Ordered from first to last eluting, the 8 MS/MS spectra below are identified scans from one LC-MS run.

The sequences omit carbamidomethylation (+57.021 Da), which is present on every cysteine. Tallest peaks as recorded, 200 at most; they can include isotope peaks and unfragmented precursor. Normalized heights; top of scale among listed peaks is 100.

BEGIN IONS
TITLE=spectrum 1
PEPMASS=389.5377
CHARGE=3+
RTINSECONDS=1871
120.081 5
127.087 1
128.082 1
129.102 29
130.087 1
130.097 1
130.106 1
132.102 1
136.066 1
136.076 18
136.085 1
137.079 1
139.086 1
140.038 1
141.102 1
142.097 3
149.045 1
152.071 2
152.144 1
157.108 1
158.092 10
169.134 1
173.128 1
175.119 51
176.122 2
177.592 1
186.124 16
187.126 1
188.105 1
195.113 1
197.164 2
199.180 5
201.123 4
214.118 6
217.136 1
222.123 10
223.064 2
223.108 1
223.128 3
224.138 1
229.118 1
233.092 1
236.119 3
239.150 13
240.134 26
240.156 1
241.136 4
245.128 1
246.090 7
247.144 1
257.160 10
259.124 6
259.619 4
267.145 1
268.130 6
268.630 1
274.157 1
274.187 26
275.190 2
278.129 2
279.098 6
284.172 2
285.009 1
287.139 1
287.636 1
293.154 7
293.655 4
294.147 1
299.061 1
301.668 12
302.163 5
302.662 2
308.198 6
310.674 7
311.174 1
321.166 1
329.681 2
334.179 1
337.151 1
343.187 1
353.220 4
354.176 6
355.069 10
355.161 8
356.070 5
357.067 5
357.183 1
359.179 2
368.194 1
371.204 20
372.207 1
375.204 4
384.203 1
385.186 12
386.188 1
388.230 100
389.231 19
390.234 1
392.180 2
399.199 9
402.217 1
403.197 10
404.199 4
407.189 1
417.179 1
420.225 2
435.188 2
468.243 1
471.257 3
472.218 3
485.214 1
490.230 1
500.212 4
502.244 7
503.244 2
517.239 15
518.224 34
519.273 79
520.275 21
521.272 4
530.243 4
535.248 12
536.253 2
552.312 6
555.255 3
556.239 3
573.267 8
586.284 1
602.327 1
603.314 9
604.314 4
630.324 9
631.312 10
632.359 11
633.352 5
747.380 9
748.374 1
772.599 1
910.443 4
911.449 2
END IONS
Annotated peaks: 175.119 (y1 +R), 274.187 (y2 +V), 519.273 (y4 +MN), 632.359 (y5 +I), 747.380 (y6 +D), 910.443 (y7 +Y), 257.160 (b2 +QK), 420.225 (b3 +Y), 535.248 (b4 +D), 268.130 (b4 2+), 157.108 (y1-H2O), 158.092 (y1-NH3), 371.204 (y3-NH3), 502.244 (y4-NH3), 239.150 (b2-H2O), 240.134 (b2-NH3), 120.081 (b2-H2O 2+), 402.217 (b3-H2O), 403.197 (b3-NH3), 517.239 (b4-H2O), 518.224 (b4-NH3), 259.124 (b4-H2O 2+), 259.619 (b4-NH3 2+), 630.324 (b5-H2O), 631.312 (b5-NH3), 186.124 (int. NV-CO), 201.123 (int. DI-CO), 214.118 (int. NV), 229.118 (int. DI), 246.090 (int. MN), 279.098 (int. YD), 392.180 (int. YDI), 407.189 (int. KYD), 520.275 (int. KYDI), 136.076 (Imm-Y), 137.079 (Imm-Y isotope), 176.122 (y1 isotope), 187.126 (int. NV-CO isotope), 241.136 (b2-NH3 isotope), 268.630 (b4 2+ isotope), 275.190 (y2 isotope), 372.207 (y3-NH3 isotope), 404.199 (b3-NH3 isotope), 503.244 (y4-NH3 isotope), 536.253 (b4 isotope), 911.449 (y7 isotope)
Potential peptides: {"QKYDIMNVR": "99%"}
Mass error: -0.1 ppm
Observed mass: 1165.591 Da

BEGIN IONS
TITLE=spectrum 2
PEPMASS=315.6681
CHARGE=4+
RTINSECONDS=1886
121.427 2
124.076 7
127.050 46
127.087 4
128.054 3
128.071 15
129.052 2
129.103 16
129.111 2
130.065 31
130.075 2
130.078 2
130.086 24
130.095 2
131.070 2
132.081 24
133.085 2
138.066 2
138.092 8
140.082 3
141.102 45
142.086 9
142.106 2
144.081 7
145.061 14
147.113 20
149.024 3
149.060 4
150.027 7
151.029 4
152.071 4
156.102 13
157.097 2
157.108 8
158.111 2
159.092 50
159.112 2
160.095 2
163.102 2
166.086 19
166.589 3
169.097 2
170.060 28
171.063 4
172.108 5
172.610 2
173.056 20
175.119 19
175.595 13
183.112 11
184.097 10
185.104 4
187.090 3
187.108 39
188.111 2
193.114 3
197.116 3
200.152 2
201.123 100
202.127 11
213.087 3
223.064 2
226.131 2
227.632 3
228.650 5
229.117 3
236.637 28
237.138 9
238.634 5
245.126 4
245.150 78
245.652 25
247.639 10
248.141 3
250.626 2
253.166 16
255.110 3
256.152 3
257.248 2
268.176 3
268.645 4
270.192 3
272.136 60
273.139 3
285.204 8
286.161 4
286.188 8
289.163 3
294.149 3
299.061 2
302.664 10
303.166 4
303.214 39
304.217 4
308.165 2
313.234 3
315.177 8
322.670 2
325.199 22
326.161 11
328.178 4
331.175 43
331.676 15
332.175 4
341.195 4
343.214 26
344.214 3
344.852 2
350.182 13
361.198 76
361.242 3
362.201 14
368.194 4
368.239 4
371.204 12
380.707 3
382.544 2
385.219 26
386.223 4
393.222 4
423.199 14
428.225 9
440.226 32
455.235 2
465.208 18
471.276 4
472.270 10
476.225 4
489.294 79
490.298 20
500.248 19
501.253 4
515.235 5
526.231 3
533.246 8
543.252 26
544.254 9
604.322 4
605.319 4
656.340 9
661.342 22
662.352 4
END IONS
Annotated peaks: 147.113 (y1 +K), 303.214 (y2 +R), 489.294 (y3 +W), 245.150 (y3 2+), 604.322 (y4 +D), 302.664 (y4 2+), 661.342 (y5 +G), 331.175 (y5 2+), 380.707 (y6 2+ +V), 229.117 (b2 +DL), 385.219 (b3 +R), 193.114 (b3 2+), 500.248 (b4 +D), 250.626 (b4 2+), 656.340 (b6 +VG), 129.103 (y1-H2O), 130.086 (y1-NH3), 285.204 (y2-H2O), 286.188 (y2-NH3), 472.270 (y3-NH3), 236.637 (y3-NH3 2+), 294.149 (y4-NH3 2+), 368.194 (b3-NH3), 201.123 (a2), 371.204 (int. RDV), 428.225 (int. RDVG), 515.235 (int. GDWR), 159.092 (Imm-W), 160.095 (Imm-W isotope), 202.127 (a2 isotope), 237.138 (y3-NH3 2+ isotope), 245.652 (y3 2+ isotope), 303.166 (y4 2+ isotope), 304.217 (y2 isotope), 331.676 (y5 2+ isotope), 332.175 (y5 2+ 2nd isotope), 386.223 (b3 isotope), 490.298 (y3 isotope), 501.253 (b4 isotope), 662.352 (y5 isotope)
Potential peptides: {"DLRDVGDWRK": "99%"}
Mass error: +1.2 ppm
Observed mass: 1258.643 Da

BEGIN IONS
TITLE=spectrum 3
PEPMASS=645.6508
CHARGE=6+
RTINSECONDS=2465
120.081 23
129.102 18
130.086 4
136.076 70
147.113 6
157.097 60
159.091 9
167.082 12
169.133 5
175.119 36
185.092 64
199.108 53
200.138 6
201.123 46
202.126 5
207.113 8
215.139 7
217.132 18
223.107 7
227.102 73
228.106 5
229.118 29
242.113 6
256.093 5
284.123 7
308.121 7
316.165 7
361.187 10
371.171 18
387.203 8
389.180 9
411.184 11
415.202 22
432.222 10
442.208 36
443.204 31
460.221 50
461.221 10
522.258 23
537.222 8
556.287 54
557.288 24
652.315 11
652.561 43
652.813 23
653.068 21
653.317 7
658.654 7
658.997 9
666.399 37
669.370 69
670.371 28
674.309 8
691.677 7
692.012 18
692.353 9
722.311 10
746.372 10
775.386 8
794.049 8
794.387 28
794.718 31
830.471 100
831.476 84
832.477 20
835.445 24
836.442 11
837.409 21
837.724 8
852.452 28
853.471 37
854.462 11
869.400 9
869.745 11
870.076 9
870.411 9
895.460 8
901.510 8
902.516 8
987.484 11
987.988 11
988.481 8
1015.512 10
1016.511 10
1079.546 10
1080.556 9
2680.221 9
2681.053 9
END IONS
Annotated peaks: 175.119 (y1 +R), 666.399 (y5), 852.452 (y7 +AD), 1015.512 (y8 +Y), 522.258 (y14 3+), 987.484 (y18 2+), 658.654 (y18 3+), 691.677 (y19 3+ +V), 794.049 (y22 3+ +GSY), 869.400 (y24 3+ +PE), 443.204 (b4), 556.287 (b5 +L), 669.370 (b6 +L), 853.471 (b8 +PS), 1079.546 (b10 +PE), 200.138 (y3-NH3 2+), 835.445 (b8-H2O), 207.113 (a2), 284.123 (int. PEG), 308.121 (int. GSY), 411.184 (int. PSPE), 120.081 (Imm-F), 136.076 (Imm-Y), 557.288 (b5 isotope), 670.371 (b6 isotope), 692.012 (y19 3+ isotope), 692.353 (y19 3+ 2nd isotope), 836.442 (b8-H2O isotope), 987.988 (y18 2+ isotope), 988.481 (y18 2+ 2nd isotope), 1016.511 (y8 isotope), 1080.556 (b10 isotope)
Potential peptides: {"SFAHLLPSPEPSPEGSYVGQHSQGLGGHYADSYLKR": "90%"}
Mass error: +0.2 ppm
Observed mass: 3867.861 Da

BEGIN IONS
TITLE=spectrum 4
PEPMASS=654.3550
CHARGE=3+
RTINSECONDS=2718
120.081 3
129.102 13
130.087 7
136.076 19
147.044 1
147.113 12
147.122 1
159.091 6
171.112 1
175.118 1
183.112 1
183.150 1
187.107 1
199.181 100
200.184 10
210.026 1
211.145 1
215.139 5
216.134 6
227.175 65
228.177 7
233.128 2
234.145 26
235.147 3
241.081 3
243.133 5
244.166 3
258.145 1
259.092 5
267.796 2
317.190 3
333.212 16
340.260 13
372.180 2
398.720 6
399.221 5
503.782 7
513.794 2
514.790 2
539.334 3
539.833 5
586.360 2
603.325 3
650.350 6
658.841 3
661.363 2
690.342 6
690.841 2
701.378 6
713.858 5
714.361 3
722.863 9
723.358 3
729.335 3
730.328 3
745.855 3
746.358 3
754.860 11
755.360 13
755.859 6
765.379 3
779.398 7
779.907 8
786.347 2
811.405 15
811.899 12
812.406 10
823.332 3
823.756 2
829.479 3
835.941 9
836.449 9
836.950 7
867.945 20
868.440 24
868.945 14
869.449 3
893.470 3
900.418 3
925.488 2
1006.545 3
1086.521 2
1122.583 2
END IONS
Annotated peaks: 147.113 (y1 +K), 234.145 (y2 +S), 333.212 (y3 +V), 650.350 (y6 +M[+15.9949]GI), 765.379 (y7 +D), 893.470 (y8 +K), 1006.545 (y9 +L), 503.782 (y9 2+), 690.342 (y12 2+ +EED), 754.860 (y13 2+ +E), 811.405 (y14 2+ +L), 867.945 (y15 2+ +L), 227.175 (b2 +LL), 340.260 (b3 +L), 129.102 (y1-H2O), 130.087 (y1-NH3), 216.134 (y2-H2O), 215.139 (y4-NH3 2+), 701.378 (y7-CH4SO), 829.479 (y8-CH4SO), 722.863 (y13-CH4SO 2+), 745.855 (y13-H2O 2+), 779.398 (y14-CH4SO 2+), 835.941 (y15-CH4SO 2+), 199.181 (a2), 171.112 (int. GI), 187.107 (int. VS), 241.081 (int. EE-H2O), 243.133 (int. LE), 259.092 (int. EE), 200.184 (a2 isotope), 228.177 (b2 isotope), 235.147 (y2 isotope), 690.841 (y12 2+ isotope), 746.358 (y13-H2O 2+ isotope), 755.360 (y13 2+ isotope), 755.859 (y13 2+ 2nd isotope), 779.907 (y14-CH4SO 2+ isotope), 836.449 (y15-CH4SO 2+ isotope), 836.950 (y15-CH4SO 2+ 2nd isotope), 868.440 (y15 2+ isotope), 868.945 (y15 2+ 2nd isotope), 869.449 (y15 2+ 3rd isotope)
Potential peptides: {"LLLLEEEDLKDM[+15.9949]GIVSK": "99%"}
Mass error: -0.3 ppm
Observed mass: 1960.043 Da

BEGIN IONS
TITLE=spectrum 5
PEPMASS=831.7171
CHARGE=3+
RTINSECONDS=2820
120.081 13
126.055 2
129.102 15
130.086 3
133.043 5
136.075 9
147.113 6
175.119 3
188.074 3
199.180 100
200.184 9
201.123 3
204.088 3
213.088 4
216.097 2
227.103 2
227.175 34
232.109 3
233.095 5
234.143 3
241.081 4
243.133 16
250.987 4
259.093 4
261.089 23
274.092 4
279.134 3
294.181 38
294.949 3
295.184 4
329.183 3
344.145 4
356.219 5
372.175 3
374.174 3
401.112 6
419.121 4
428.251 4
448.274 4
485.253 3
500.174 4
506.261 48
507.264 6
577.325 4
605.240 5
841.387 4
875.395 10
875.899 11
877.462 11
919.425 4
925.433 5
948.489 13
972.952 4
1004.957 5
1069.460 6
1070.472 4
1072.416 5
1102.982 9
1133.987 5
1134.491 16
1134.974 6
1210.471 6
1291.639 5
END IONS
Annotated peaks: 147.113 (y1 +K), 294.181 (y2 +F), 506.261 (y4 +PD), 1072.416 (y9), 605.240 (y10 2+ +H), 875.395 (y15 2+), 1004.957 (y17 2+ +CV), 1069.460 (y18 2+ +E), 1133.987 (y19 2+ +E), 227.175 (b2 +II), 356.219 (b3 +E), 485.253 (b4 +E), 129.102 (y1-H2O), 130.086 (y1-NH3), 972.952 (y17-CH4SO 2+), 199.180 (a2), 213.088 (int. DP), 216.097 (int. SQ), 241.081 (int. EE-H2O), 243.133 (int. IE), 259.093 (int. EE), 329.183 (int. SQI), 372.175 (int. IEE), 401.112 (int. EEC-H2O), 419.121 (int. EEC), 428.251 (int. VSQI), 120.081 (Imm-F), 133.043 (Imm-C(cam)), 200.184 (a2 isotope), 295.184 (y2 isotope), 507.264 (y4 isotope), 875.899 (y15 2+ isotope)
Potential peptides: {"IIEECVSQIVLHCSGM[+15.9949]DPDFK": "90%"}
Mass error: -3.6 ppm
Observed mass: 2492.129 Da

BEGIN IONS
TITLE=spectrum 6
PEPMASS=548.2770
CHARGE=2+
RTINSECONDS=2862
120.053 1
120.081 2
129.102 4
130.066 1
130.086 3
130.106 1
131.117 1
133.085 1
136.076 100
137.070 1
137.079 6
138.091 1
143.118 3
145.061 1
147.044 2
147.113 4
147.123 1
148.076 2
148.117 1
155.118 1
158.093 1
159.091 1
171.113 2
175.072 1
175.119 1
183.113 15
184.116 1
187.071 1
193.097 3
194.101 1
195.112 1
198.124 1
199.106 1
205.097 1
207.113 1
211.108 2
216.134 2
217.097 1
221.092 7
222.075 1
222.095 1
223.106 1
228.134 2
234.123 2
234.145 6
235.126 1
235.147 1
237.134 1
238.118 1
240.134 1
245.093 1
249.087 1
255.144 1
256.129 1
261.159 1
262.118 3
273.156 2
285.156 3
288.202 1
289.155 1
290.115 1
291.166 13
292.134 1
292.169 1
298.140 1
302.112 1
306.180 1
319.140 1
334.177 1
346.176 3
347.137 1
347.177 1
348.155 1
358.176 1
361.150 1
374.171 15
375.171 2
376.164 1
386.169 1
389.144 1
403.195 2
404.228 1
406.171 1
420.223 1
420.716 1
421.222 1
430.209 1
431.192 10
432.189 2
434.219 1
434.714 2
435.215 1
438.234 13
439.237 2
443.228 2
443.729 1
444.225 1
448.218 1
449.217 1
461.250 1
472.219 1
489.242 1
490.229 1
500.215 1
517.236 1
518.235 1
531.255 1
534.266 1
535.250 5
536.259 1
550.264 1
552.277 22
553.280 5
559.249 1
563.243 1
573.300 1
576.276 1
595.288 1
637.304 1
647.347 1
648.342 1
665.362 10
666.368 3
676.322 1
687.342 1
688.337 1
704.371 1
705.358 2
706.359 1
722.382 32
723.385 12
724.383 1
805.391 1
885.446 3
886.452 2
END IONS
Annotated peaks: 147.113 (y1 +K), 234.145 (y2 +S), 291.166 (y3 +G), 438.234 (y4 +F), 552.277 (y5 +N), 665.362 (y6 +L), 722.382 (y7 +G), 885.446 (y8 +Y), 443.228 (y8 2+), 211.108 (b2 +[-17.0265]-QV), 374.171 (b3 +Y), 431.192 (b4 +G), 805.391 (b7 +LNF), 129.102 (y1-H2O), 130.086 (y1-NH3), 216.134 (y2-H2O), 273.156 (y3-H2O), 420.223 (y4-H2O), 534.266 (y5-H2O), 535.250 (y5-NH3), 647.347 (y6-H2O), 704.371 (y7-H2O), 705.358 (y7-NH3), 434.219 (y8-H2O 2+), 434.714 (y8-NH3 2+), 193.097 (b2-H2O), 183.113 (a2), 346.176 (a3), 403.195 (a4), 143.118 (int. GL-CO), 145.061 (int. GS), 171.113 (int. GL), 205.097 (int. FG), 221.092 (int. YG), 228.134 (int. LN), 234.123 (int. NF-CO), 262.118 (int. NF), 285.156 (int. GLN), 319.140 (int. NFG), 334.177 (int. YGL), 406.171 (int. NFGS), 448.218 (int. YGLN), 120.081 (Imm-F), 136.076 (Imm-Y), 130.106 (y1-H2O isotope), 137.079 (Imm-Y isotope), 148.117 (y1 isotope), 184.116 (a2 isotope), 194.101 (b2-H2O isotope), 222.095 (int. YG isotope), 235.126 (int. NF-CO isotope), 235.147 (y2 isotope), 292.169 (y3 isotope), 347.177 (a3 isotope), 375.171 (b3 isotope), 435.215 (y8-NH3 2+ isotope), 439.237 (y4 isotope), 443.729 (y8 2+ isotope), 536.259 (y5-NH3 isotope), 553.280 (y5 isotope), 666.368 (y6 isotope), 706.359 (y7-NH3 isotope), 723.385 (y7 isotope), 724.383 (y7 2nd isotope), 886.452 (y8 isotope)
Potential peptides: {"[-17.0265]-QVYGLNFGSK": "99%"}
Mass error: -0.2 ppm
Observed mass: 1094.539 Da

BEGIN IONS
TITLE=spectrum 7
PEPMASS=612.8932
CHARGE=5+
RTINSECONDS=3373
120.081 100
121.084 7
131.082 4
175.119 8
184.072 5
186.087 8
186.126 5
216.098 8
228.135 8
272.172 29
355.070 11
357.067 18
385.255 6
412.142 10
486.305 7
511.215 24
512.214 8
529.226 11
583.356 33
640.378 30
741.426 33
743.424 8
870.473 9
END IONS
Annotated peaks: 175.119 (y1 +R), 272.172 (y2 +P), 385.255 (y3 +L), 486.305 (y4 +T), 583.356 (y5 +P), 640.378 (y6 +G), 741.426 (y7 +T), 870.473 (y8 +E), 529.226 (b5), 412.142 (b4-H2O), 511.215 (b5-H2O), 186.087 (int. AN), 216.098 (int. SQ), 228.135 (int. LN), 120.081 (Imm-F), 121.084 (Imm-F isotope), 512.214 (b5-H2O isotope)
Potential peptides: {"EDANVFASAM[+15.9949]M[+15.9949]HALEVLNSQETGPTLPR": "90%"}
Mass error: -1.1 ppm
Observed mass: 3059.430 Da

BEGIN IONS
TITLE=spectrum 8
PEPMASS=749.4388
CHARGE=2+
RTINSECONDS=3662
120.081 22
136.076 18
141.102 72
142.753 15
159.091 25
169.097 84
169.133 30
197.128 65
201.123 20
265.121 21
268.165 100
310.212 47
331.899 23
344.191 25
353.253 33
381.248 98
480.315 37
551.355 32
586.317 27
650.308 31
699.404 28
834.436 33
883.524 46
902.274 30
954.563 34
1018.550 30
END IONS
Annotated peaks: 650.308 (y6), 834.436 (y8 +AL), 1018.550 (y10 +AL), 169.097 (b2 +AP), 268.165 (b3 +V), 381.248 (b4 +L), 480.315 (b5 +V), 551.355 (b6 +A), 344.191 (y4-CH4SO), 586.317 (y6-CH4SO), 699.404 (y7-CH4SO), 883.524 (y9-CH4SO), 954.563 (y10-CH4SO), 141.102 (a2), 353.253 (a4), 169.133 (int. PV-CO), 197.128 (int. PV), 310.212 (int. PVL)
Potential peptides: {"APVLVALALIEGGM[+15.9949]K": "98%"}
Mass error: -0.4 ppm
Observed mass: 1496.863 Da

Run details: This sample is of Homo sapiens origin. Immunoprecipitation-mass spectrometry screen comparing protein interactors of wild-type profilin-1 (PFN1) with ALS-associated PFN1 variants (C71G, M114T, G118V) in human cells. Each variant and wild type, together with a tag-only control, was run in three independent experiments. Digestion enzyme: trypsin. MS instrument: Q Exactive | fragmentation: HCD.